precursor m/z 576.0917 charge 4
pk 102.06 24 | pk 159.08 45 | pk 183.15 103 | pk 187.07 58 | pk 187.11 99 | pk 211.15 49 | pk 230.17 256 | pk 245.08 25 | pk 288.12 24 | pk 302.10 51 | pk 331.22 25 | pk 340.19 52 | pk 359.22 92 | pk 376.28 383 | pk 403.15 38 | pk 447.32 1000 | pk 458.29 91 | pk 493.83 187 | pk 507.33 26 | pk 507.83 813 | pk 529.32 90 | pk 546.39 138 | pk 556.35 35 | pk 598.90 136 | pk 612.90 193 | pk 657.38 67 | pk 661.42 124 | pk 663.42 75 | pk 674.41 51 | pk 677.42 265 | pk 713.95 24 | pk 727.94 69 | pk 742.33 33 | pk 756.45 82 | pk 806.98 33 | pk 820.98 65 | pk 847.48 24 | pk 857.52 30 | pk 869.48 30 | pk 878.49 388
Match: (tmt)-EVAQK(tmt)PIETGEDVAK(tmt)
Posterior probability: 99%
Modifications: a TMT 6/10/11-plex tag on the N-terminus, a TMT 6/10/11-plex tag on K5 and a TMT 6/10/11-plex tag on K15
Calculated monoisotopic mass: 2300.3196 Da
Error: +7.8 ppm
Bond coverage: 14 of 14
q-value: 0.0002
From protein: Uncharacterized protein (Dhaf_1039, B8FZM5)
Position in protein: 36-50
Protein's organism: Desulfitobacterium hafniense
Residues the ladder does not order: none
Annotation: 447.32: y2; 507.83: b5 2+; 878.49: b12 2+; 376.28: y1; 677.42: b8 2+; 230.17: cleaved tag; 612.90: b7 2+; 546.39: y3; 661.42: y4; 183.15: int PI-CO; 359.22: b1; 458.29: b2; 529.32: b3; 756.45: b10 2+; 727.94: b9 2+; 657.38: b4; 820.98: b11 2+; 187.07: int GE; 340.19: int PIE; 302.10: int GED; 211.15: int PI; 159.08: int TG; 403.15: int TGED; 556.35: b6 2+; 869.48: b12-H2O 2+; 331.22: a1; 245.08: int ED; 288.12: int ETG; 847.48: y6; 102.06: imm(E)

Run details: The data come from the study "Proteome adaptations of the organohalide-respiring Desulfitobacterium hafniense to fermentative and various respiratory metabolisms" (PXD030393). organism=Desulfitobacterium hafniense DCB-2. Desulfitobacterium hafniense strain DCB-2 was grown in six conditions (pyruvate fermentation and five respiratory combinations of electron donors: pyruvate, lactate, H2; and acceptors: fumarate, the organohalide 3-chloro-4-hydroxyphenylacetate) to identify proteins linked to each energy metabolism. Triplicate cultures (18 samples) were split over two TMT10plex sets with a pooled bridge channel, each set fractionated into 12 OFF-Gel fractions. Digestion: trypsin. Instrument = Orbitrap Fusion Lumos; fragmentation = HCD.